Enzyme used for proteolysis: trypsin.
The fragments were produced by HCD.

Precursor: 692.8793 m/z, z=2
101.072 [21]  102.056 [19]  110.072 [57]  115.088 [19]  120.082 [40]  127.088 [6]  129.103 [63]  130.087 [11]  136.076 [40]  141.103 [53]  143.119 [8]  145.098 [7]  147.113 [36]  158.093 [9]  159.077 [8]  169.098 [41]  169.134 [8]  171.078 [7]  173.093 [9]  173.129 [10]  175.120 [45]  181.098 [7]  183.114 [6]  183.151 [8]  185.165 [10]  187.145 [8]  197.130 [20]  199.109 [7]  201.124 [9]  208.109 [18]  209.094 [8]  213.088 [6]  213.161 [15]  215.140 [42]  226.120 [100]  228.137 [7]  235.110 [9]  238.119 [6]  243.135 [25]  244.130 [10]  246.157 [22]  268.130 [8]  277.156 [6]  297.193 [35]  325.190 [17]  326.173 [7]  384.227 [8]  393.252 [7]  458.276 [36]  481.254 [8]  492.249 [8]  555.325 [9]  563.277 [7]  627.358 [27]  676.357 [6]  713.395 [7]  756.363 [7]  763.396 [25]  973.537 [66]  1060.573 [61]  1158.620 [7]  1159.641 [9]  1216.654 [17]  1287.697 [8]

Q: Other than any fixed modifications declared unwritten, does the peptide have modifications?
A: None to report.

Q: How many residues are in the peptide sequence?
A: Residue count: 14.

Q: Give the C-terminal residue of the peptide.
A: It is arginine (R).

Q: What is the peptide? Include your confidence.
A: PAGVSPLSLSTEAR, probability 99%

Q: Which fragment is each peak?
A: b3 (226.120), y9 (973.537), y10 (1060.573), a2 (141.103), y1 (175.120), b2 (169.098), a4 (297.193), y7 (763.396), y2 (246.157), immonium E (102.056), b3-H2O (208.109), y12 (1216.654), b4 (325.190), int. GVS (244.130), int. LS-CO (173.129), y11 (1159.641), int. LS (201.124), y1-NH3 (158.093), y13 (1287.697), y5 (563.277), int. AGV (228.137), y6 (676.357), int. LS-H2O (183.114)